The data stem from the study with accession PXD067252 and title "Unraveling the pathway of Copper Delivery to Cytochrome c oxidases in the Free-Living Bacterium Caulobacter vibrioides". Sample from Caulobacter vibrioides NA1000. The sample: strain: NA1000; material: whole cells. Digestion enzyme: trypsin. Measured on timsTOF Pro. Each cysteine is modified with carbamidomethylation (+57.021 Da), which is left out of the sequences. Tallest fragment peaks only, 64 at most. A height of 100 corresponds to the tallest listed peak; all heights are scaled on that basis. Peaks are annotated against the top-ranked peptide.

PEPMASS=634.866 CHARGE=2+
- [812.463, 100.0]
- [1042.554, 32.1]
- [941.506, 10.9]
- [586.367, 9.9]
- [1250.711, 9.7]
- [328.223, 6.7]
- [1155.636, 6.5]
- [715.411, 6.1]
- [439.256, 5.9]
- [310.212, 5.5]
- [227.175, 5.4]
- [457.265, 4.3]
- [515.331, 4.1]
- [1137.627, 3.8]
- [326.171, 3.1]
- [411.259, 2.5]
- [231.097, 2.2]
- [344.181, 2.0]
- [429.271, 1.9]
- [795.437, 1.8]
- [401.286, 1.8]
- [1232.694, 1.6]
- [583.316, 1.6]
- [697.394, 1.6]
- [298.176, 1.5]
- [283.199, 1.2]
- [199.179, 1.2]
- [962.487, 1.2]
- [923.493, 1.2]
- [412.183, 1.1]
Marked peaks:
* 199.179 = a2
* 227.175 = b2
* 231.097 = int. TE
* 310.212 = b3-18
* 326.171 = int. LTE-18
* 328.223 = b3
* 344.181 = int. LTE
* 401.286 = y3
* 412.183 = int. PEAN
* 429.271 = a4
* 439.256 = b4-18
* 457.265 = b4
* 515.331 = y4
* 586.367 = y5
* 697.394 = y6-18
* 715.411 = y6
* 795.437 = y7-17
* 812.463 = y7
* 923.493 = y8-18
* 941.506 = y8
* 1042.554 = y9
* 1137.627 = y10-18
* 1155.636 = y10
Possible sequences: {"ILTEPEANLIR": "high"}
Elemental formula: C56H97N15O18; Share of listed intensity explained: 92%; Cleavages seen: 8 of 10; Organism: Caulobacter vibrioides; Stretches of unproven order: L9-R11